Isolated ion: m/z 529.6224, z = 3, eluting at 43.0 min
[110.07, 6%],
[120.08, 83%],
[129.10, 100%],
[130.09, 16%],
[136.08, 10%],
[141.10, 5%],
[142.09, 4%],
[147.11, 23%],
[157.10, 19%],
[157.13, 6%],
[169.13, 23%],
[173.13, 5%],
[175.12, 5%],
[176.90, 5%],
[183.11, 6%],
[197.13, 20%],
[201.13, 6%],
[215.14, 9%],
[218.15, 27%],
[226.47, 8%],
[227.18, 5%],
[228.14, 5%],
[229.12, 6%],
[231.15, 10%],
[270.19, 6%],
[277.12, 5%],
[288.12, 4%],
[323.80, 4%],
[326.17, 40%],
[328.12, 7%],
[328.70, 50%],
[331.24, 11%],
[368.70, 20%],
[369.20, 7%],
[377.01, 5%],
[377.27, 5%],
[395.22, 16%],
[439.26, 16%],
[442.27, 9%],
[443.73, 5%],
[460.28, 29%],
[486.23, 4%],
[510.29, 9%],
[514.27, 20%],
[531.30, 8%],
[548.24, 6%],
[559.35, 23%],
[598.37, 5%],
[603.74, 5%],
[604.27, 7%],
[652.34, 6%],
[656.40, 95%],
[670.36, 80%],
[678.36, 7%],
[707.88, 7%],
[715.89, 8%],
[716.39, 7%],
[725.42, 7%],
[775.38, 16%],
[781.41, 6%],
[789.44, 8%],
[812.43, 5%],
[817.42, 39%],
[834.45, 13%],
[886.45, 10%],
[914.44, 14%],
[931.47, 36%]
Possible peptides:
#1 GVLREDFNPVEIAK (99%)
Modified residues: none
Chemical formula: C71H115N19O22
Monoisotopic mass: 1585.8464 Da
Precursor mass error: -0.7 ppm
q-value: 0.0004
Order taken from the database: G1-V2, L3-D6
Annotation: 120.08 -> immonium F; 129.10 -> a2; 130.09 -> y1-NH3; 147.11 -> y1; 157.10 -> b2; 169.13 -> internal PV-CO; 197.13 -> internal PV; 201.13 -> y2-NH3; 218.15 -> y2; 229.12 -> internal VE; 326.17 -> internal PVE; 328.70 -> y6++; 331.24 -> y3; 439.26 -> internal PVEI; 442.27 -> y4-H2O; 460.28 -> y4; 510.29 -> internal PVEIA; 514.27 -> internal LRED; 559.35 -> y5; 652.34 -> b6-H2O; 656.40 -> y6; 670.36 -> b6; 715.89 -> y12++; 817.42 -> b7; 914.44 -> b8-NH3; 931.47 -> b8

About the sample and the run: The proteins had been digested by trypsin. Method used for fragmentation: HCD.